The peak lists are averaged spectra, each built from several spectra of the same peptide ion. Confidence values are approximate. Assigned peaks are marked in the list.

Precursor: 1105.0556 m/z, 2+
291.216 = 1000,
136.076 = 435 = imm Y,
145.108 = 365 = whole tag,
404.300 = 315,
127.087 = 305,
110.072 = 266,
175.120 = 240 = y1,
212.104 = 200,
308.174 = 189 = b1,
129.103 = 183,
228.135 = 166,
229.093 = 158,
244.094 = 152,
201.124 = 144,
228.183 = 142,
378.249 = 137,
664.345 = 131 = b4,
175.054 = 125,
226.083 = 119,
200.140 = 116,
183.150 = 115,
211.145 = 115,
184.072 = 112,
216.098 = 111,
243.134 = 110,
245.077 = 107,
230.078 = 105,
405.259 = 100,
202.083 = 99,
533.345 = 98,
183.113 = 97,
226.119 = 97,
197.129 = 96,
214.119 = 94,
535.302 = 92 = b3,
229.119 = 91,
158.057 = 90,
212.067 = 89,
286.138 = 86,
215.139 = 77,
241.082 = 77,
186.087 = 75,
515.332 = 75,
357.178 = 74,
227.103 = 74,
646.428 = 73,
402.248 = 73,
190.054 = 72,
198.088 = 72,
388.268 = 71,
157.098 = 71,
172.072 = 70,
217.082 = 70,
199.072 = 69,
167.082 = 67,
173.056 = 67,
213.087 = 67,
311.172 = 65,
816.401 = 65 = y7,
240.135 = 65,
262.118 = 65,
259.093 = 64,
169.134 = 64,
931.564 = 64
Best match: (+144.10)-YINELM(+15.99)NLLENGLNNER
Conf.: probable
Not ruled out: none
Mods: an iTRAQ 4-plex tag on the N-terminus and oxidation on M6
Monoisotopic mass: 2208.0967 Da
Cleavages seen: 5 of 16

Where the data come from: Material from Plasmodium falciparum was analysed. Dissociation method: HCD.